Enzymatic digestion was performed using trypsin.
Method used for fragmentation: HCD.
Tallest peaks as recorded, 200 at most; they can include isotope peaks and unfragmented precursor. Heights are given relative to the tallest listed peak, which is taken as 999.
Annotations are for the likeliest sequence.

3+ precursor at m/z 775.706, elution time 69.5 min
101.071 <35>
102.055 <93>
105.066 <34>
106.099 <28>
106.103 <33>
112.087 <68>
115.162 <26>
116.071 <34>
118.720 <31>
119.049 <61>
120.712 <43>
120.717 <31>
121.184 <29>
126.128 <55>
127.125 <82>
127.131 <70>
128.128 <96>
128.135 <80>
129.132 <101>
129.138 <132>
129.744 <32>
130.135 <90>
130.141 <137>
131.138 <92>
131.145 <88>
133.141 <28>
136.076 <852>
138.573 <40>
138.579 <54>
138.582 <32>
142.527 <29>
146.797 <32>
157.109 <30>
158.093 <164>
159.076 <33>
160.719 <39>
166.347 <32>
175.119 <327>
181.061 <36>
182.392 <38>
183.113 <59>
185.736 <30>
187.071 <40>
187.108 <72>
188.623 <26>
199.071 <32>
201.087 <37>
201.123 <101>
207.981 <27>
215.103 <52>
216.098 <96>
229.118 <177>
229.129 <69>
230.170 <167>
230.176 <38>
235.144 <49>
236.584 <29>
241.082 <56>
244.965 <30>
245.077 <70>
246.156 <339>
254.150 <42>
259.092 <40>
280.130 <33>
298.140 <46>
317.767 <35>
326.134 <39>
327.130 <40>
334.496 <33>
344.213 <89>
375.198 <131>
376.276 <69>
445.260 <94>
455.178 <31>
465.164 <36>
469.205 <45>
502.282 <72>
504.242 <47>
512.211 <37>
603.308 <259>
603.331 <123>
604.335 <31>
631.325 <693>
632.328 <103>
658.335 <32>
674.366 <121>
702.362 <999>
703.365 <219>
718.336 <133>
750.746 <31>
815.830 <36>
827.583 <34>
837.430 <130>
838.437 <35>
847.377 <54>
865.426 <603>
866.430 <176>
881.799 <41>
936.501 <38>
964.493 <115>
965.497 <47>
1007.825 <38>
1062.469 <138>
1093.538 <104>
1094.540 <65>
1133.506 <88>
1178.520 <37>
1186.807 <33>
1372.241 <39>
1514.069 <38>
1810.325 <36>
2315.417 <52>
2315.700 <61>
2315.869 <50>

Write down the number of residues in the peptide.
It has 19 residues.

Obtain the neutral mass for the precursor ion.
First m/z − 1.00728, then × 3: 2324.096 Da.

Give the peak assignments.
y1 +R (175.119), y2 +A (246.156), y3 +E (375.198), y4 +E (504.242), y5 +V (603.308), y6 +D (718.336), y7 +E (847.377), y9 +SQ (1062.469), y10 +A (1133.506), b1 +(tmt)-N (344.213), b2 +T (445.260), b3 +G (502.282), b4 +E (631.325), b5 +A (702.362), b6 +Y (865.426), b7 +V (964.493), b8 +E (1093.538), y1-H2O (157.109), y1-NH3 (158.093), y2-NH3 (229.129), a4 (603.331), a5 (674.366), a6 (837.430), a7 (936.501), internal-TG (159.076), internal-GE (187.071), internal-DV-CO (187.108), internal-EA (201.087), internal-VE-CO (201.123), internal-DV (215.103), internal-SQ (216.098), internal-VE (229.118), internal-EE-H2O (241.082), internal-ED (245.077), internal-EE (259.092), imm(Q) (101.071), imm(E) (102.055), imm(R-NH3) (112.087), imm(Y) (136.076), whole tag (230.170), tag reporter (126.128), tag reporter (127.125), tag reporter (127.131), tag reporter (128.128), tag reporter (128.135), tag reporter (129.132), tag reporter (129.138), tag reporter (130.135), tag reporter (130.141), tag reporter (131.138), tag reporter (131.145), a4 13C (604.335), b4 13C (632.328), b5 13C (703.365), a6 13C (838.437), b6 13C (866.430), b7 13C (965.497), b8 13C (1094.540)

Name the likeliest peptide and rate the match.
(tmt)-NTGEAYVEVASQEDVEEAR
Chance of being right: 99%

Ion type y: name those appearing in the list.
y1, y2, y3, y4, y5, y6, y7, y9 and y10.

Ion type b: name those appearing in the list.
b1, b2, b3, b4, b5, b6, b7 and b8.

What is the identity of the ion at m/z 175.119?
m/z 175.119 is y1: the last residue (R), charge 1+.